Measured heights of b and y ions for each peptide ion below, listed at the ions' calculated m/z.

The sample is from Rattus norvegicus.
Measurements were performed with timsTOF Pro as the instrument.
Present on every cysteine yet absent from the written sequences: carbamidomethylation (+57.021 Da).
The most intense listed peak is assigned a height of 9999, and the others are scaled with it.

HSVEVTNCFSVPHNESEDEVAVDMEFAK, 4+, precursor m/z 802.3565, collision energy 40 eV
327.166 : 8095 (b6^2)
365.218 : 1769 (y3)
464.203 : 4421 (b8^2)
494.261 : 3945 (y4)
537.737 : 3469 (b9^2)
552.278 : 3742 (b5)
625.301 : 1428 (y5)
653.325 : 5986 (b6)
740.328 : 4965 (y6)
747.843 : 3945 (b13^2)
767.368 : 5239 (b7)
839.397 : 4760 (y7)
869.386 : 3130 (b15^2)
910.434 : 7616 (y8)
927.399 : 3537 (b8)
973.925 : 5917 (y17^2)
977.423 : 5375 (b17^2)
1009.502 : 1632 (y9)
1034.937 : 5644 (b18^2)
1066.976 : 5507 (y19^2)
1074.467 : 2993 (b9)
1099.458 : 9999 (b19^2)
1138.545 : 3606 (y10)
1148.992 : 6664 (b20^2)

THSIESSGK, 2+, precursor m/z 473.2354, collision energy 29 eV
239.114 : 9999 (b2)
378.198 : 6572 (y4)
620.325 : 8334 (y6)
707.357 : 4814 (y7)
844.416 : 3332 (y8)

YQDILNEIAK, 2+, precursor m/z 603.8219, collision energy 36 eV
292.129 : 9423 (b2)
331.234 : 6323 (y3)
407.156 : 6782 (b3)
460.277 : 6435 (y4)
520.240 : 1034 (b4)
574.320 : 6205 (y5)
633.324 : 5864 (b5)
687.404 : 9999 (y6)
747.367 : 6782 (b6)
800.488 : 8046 (y7)
876.410 : 5629 (b7)
915.515 : 9652 (y8)
1043.573 : 5976 (y9)

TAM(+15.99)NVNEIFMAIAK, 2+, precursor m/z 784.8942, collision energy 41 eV
218.150 : 5000 (y2)
320.127 : 7621 (b3)
331.234 : 7948 (y3)
402.271 : 5165 (y4)
434.170 : 9999 (b4)
533.239 : 4179 (b5)
533.312 : 2376 (y5)
647.282 : 6557 (b6)
680.380 : 1721 (y6)
776.324 : 4672 (b7)
793.464 : 3442 (y7)
889.408 : 3769 (b8)
922.507 : 5737 (y8)
1036.550 : 5654 (y9)
1135.618 : 4672 (y10)
1249.661 : 2049 (y11)

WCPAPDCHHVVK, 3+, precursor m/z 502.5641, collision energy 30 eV
246.181 : 7914 (y2)
347.117 : 9999 (b2)
482.309 : 6000 (y4)
496.243 : 8085 (y8^2)
515.207 : 1826 (b4)
531.761 : 956 (y9^2)
580.287 : 5131 (y10^2)
619.367 : 4609 (y5)
680.290 : 6523 (b11^2)
727.287 : 4260 (b6)
779.398 : 8866 (y6)
991.478 : 3044 (y8)
1062.515 : 4870 (y9)

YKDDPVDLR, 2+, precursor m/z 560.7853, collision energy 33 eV
288.203 : 4912 (y2)
292.166 : 3508 (b2)
407.193 : 921 (b3)
522.219 : 2895 (b4)
599.351 : 3552 (y5)
619.272 : 2763 (b5)
714.378 : 4736 (y6)
829.405 : 9999 (y7)
833.368 : 3288 (b7)
957.500 : 1930 (y8)

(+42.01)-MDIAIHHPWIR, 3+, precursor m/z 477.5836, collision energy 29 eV
288.203 : 2088 (y2)
289.085 : 329 (b2)
354.701 : 2042 (y5^2)
402.169 : 939 (b3)
423.230 : 2441 (y6^2)
473.206 : 1503 (b4)
474.282 : 2888 (y3)
479.772 : 3662 (y7^2)
515.291 : 9999 (y8^2)
571.335 : 3498 (y4)
571.833 : 1620 (y9^2)
586.291 : 423 (b5)
629.346 : 3567 (y10^2)
708.394 : 3755 (y5)
723.349 : 1174 (b6)
845.453 : 4177 (y6)
958.537 : 1221 (y7)
1029.574 : 798 (y8)

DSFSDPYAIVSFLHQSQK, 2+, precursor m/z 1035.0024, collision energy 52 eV
275.171 : 536 (y2)
350.135 : 2322 (b3)
437.167 : 1488 (b4)
490.262 : 3571 (y4)
552.194 : 3393 (b5)
627.321 : 9999 (y5)
649.246 : 3571 (b6)
740.405 : 3034 (y6)
812.310 : 1131 (b7)
883.347 : 2798 (b8)
887.473 : 4523 (y7)
974.505 : 1131 (y8)
996.431 : 4047 (b9)
1073.574 : 2798 (y9)
1186.658 : 1488 (y10)
1257.695 : 2619 (y11)

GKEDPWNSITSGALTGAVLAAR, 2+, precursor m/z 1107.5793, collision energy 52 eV
430.193 : 9999 (b4)
758.452 : 6235 (y8)
827.368 : 6362 (b7)
871.536 : 5322 (y9)
914.400 : 5712 (b8)
999.595 : 3117 (y11)
1027.484 : 8832 (b9)
1086.627 : 3506 (y12)
1187.674 : 8442 (y13)

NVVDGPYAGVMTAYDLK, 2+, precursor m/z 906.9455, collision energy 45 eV
313.187 : 8129 (b3)
375.224 : 4065 (y3)
485.235 : 3984 (b5)
710.372 : 2519 (y6)
816.389 : 9999 (b8)
841.412 : 7558 (y7)
940.481 : 5039 (y8)
972.479 : 2114 (b10)
997.502 : 5205 (y9)
1068.539 : 5449 (y10)
1231.603 : 2032 (y11)
1328.656 : 3576 (y12)
1385.677 : 5283 (y13)
1500.704 : 3659 (y14)

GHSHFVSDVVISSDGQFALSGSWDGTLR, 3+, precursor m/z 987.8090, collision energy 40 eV
589.801 : 9999 (b11^2)
655.330 : 8949 (y12^2)
719.360 : 5239 (y13^2)
762.857 : 5712 (b15^2)
834.410 : 3332 (y7)
867.374 : 2571 (b8)
891.432 : 2475 (y8)
892.416 : 4570 (y17^2)
900.421 : 3237 (b17^2)
978.464 : 4284 (y9)
992.482 : 8949 (b19^2)
1035.998 : 3523 (b20^2)
1265.627 : 4475 (b12)
1309.654 : 6093 (y12)